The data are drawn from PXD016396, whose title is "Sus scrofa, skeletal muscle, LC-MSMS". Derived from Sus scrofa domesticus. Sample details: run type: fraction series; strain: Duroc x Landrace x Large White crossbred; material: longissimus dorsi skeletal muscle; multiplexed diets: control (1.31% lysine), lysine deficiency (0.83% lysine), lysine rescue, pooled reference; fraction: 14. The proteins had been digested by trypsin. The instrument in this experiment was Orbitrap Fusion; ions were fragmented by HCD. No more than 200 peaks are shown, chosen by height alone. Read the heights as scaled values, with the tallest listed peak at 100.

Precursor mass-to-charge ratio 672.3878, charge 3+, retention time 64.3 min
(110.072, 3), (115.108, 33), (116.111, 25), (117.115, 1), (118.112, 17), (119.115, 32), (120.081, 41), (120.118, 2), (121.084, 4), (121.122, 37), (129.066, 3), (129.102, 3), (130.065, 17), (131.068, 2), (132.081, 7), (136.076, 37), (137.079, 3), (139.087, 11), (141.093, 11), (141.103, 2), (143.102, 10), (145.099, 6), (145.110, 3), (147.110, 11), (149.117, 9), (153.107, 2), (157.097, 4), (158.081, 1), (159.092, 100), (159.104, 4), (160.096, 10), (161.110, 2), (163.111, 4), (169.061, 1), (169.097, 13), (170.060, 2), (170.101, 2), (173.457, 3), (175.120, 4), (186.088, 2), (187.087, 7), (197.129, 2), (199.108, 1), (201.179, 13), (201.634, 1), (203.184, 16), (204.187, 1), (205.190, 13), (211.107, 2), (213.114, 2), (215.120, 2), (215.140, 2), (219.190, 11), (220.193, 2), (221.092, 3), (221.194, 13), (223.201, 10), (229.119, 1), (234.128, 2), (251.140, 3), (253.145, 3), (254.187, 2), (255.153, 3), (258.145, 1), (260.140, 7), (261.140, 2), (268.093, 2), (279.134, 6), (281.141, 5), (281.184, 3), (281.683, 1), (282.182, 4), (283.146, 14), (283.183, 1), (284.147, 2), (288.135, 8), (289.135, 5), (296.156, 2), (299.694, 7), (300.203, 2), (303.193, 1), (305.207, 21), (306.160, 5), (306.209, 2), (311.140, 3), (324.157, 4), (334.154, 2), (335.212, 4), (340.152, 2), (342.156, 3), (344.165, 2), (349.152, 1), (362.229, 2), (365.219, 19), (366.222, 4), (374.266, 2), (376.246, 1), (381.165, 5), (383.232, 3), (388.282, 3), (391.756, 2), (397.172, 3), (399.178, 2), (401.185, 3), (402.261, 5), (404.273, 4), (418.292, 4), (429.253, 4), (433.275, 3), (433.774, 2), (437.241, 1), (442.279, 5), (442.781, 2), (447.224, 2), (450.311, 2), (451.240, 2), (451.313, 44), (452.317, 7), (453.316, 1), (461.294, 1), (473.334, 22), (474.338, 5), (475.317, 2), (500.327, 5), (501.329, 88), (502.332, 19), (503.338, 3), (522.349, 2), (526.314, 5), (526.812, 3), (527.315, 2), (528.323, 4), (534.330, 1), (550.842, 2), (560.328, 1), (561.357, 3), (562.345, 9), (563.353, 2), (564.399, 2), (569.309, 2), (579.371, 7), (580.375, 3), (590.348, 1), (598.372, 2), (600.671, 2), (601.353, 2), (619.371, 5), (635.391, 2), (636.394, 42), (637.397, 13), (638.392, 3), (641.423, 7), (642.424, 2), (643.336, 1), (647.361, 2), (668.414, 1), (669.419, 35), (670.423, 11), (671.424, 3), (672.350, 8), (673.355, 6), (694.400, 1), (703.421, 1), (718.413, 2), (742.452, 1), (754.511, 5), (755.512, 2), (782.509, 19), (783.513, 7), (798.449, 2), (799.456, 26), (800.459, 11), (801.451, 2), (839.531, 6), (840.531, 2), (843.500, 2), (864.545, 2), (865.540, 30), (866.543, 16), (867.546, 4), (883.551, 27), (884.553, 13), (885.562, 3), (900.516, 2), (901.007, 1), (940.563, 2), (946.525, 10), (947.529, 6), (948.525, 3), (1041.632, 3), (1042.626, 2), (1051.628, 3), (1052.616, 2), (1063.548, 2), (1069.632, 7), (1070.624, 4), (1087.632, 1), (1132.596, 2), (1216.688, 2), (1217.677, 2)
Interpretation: [+304.2054]-PVPAITWFYGQK[+304.2054] (prob. 0.99)
Modified residues: an iTRAQ 8-plex tag on the N-terminus and an iTRAQ 8-plex tag on K12 | Molecular formula: C84[13C]14H147N21[15N]2O22 | Precursor error: -4.2 ppm | Bonds covered: 11 of 11 | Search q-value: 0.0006 | Measured neutral mass: 2014.142 Da | Residues the ladder does not order: none
Identified fragments: [(115.108, "reporter ion"), (116.111, "reporter ion"), (117.115, "reporter ion"), (118.112, "reporter ion"), (119.115, "reporter ion"), (120.118, "reporter ion"), (121.122, "reporter ion"), (136.076, "Imm-Y"), (137.079, "Imm-Y isotope"), (141.103, "int. PA-CO"), (159.092, "Imm-W"), (160.096, "Imm-W isotope"), (169.097, "int. PA"), (170.101, "int. PA isotope"), (186.088, "int. GQ"), (197.129, "int. VP"), (215.140, "int. IT"), (221.092, "int. YG"), (282.182, "int. PAI"), (283.183, "int. PAI isotope"), (306.160, "int. WF-CO"), (334.154, "int. WF"), (374.266, "a1+"), (402.261, "b1+"), (451.313, "y1+"), (452.317, "y1+ isotope"), (473.334, "a2+"), (474.338, "a2+ isotope"), (501.329, "b2+"), (502.332, "b2+ isotope"), (503.338, "b2+ 2nd isotope"), (562.345, "y2-NH3+"), (563.353, "y2-NH3+ isotope"), (579.371, "y2+"), (580.375, "y2+ isotope"), (598.372, "b3+"), (619.371, "y3-NH3+"), (636.394, "y3+"), (637.397, "y3+ isotope"), (641.423, "a4+"), (642.424, "a4+ isotope"), (669.419, "b4+"), (670.423, "b4+ isotope"), (671.424, "b4+ 2nd isotope"), (754.511, "a5+"), (755.512, "a5+ isotope"), (782.509, "b5+"), (783.513, "b5+ isotope"), (798.449, "y11-H2O++"), (799.456, "y4+"), (800.459, "y4+ isotope"), (865.540, "b6-H2O+"), (866.543, "b6-H2O+ isotope"), (867.546, "b6-H2O+ 2nd isotope"), (883.551, "b6+"), (884.553, "b6+ isotope"), (885.562, "b6+ 2nd isotope"), (946.525, "y5+"), (947.529, "y5+ isotope"), (948.525, "y5+ 2nd isotope"), (1041.632, "a7+"), (1051.628, "b7-H2O+"), (1069.632, "b7+"), (1132.596, "y6+"), (1216.688, "b8+")]